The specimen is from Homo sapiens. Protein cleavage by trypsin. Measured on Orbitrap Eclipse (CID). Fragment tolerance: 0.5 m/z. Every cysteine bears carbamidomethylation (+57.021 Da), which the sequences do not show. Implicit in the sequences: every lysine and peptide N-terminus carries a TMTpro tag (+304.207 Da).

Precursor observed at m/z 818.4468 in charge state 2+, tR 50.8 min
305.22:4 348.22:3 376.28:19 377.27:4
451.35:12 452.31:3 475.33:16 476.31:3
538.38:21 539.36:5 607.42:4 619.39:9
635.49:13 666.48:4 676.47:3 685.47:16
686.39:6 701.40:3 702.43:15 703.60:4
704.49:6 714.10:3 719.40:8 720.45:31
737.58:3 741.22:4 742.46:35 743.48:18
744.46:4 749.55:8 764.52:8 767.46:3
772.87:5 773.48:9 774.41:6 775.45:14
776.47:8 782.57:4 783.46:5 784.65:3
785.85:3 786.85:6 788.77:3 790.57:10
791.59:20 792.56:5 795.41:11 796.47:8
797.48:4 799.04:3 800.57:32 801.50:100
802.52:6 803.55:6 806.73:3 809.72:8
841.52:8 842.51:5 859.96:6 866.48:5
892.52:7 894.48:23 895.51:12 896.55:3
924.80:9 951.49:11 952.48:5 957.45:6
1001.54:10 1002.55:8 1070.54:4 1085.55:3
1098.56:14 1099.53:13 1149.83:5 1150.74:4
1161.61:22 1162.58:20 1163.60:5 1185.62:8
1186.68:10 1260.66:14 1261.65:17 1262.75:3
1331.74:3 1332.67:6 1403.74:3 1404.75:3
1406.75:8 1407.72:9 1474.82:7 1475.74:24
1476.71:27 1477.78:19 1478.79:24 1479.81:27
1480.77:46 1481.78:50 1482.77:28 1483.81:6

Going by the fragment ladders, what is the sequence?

Precursor m/z = 818.4468, charge = 2+, neutral mass = 1634.879 Da.

y ions in order from the C-terminus, measured from water plus a proton (19.018):
y1 451.35: +432.33 = K(+304.21)
y2 538.38: +87.03 = S
y3 685.47: +147.09 = F
y4 742.46: +56.99 = G
y5 841.52: +99.06 = V
y6 1001.54: +160.02 = C(+57.02)
y7 1161.61: +160.07 = C(+57.02)
y8 1260.66: +99.05 = V
Gap between the last y ion and the whole peptide (MH+): 375.23 = A with the terminal +304.21

For the b series, read from the N-terminus and start from a proton (1.007):
b1 376.28: +375.27 = A with the terminal +304.21
b2 475.33: +99.05 = V
b3 635.49: +160.16 = C(+57.02)
b4 795.41: +159.92 = C(+57.02)
b5 894.48: +99.07 = V
b6 951.49: +57.01 = G
b7 1098.56: +147.07 = F
b8 1185.62: +87.06 = S
Interval from the last b ion to the full peptide (MH+ less H2O): 432.26 = K(+304.21)

AVCCVGFSK is the matched peptide, and its calculated mass is 1634.877 Da.

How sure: near certain, 99%
Annotated peaks:
348.22,a1
376.28,b1
377.27,b1 isotope
451.35,y1
452.31,y1 isotope
475.33,b2
476.31,b2 isotope
538.38,y2
539.36,y2 isotope
607.42,a3
635.49,b3
685.47,y3
686.39,y3 isotope
742.46,y4
743.48,y4 isotope
795.41,b4
809.72,p-H2O^2+
841.52,y5
842.51,y5 isotope
866.48,a5
894.48,b5
895.51,b5 isotope
951.49,b6
952.48,b6 isotope
1001.54,y6
1002.55,y6 isotope
1070.54,a7
1098.56,b7
1161.61,y7
1162.58,y7 isotope
1185.62,b8
1260.66,y8